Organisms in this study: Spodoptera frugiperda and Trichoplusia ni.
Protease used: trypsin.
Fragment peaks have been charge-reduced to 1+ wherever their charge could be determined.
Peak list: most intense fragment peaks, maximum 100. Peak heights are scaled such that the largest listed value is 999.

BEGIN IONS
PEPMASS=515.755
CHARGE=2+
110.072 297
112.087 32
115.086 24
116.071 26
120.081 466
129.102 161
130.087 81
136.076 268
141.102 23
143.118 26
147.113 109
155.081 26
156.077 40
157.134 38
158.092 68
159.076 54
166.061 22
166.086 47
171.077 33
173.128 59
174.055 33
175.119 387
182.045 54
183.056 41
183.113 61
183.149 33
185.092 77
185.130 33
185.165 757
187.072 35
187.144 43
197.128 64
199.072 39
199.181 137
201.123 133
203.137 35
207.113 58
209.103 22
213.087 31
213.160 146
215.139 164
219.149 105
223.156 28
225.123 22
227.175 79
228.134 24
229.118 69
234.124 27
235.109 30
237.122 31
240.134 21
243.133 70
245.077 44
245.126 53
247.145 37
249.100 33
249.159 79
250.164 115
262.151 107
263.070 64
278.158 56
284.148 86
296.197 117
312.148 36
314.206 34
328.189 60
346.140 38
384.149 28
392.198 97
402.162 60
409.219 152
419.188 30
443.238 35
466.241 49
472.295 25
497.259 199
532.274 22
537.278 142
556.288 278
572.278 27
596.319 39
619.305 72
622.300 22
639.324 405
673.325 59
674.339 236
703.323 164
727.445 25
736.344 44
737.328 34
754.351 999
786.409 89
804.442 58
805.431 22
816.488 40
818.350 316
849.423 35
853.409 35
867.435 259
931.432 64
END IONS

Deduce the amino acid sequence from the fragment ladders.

The 2+ precursor ion, m/z 515.755, has neutral mass 1029.495 Da.

y series, read from the C-terminus, beginning at water plus a proton (19.018):
y1 175.119: +156.101 = R
y2 262.151: +87.032 = S
y3 409.219: +147.068 = F
y4 556.288: +147.069 = F
y5 703.323: +147.035 = M(+15.99)
y6 818.350: +115.027 = D
y7 931.432: +113.082 = L/I
Beyond the last y ion, up to the whole peptide (MH+): 99.07 = V

Here is the b series, read from the N-terminus and starting from a proton (1.007):
b2 213.160: +212.153 = possibly L/I + V (order not shown)
b3 328.189: +115.029 = D

So the match is VLDM(ox)FFSR, and its mass works out to 1029.495 Da. The ladders do not distinguish L from I.

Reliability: near certain, 99%
Fragment ions: 112.087 is imm. R-NH3; 120.081 is imm. F; 158.092 is y1-NH3; 175.119 is y1; 185.165 is a2; 213.160 is b2; 245.126 is y2-NH3; 262.151 is y2; 328.189 is b3; 409.219 is y3; 556.288 is y4; 639.324 is y5-CH4SO; 703.323 is y5; 754.351 is y6-CH4SO; 818.350 is y6; 867.435 is y7-CH4SO; 931.432 is y7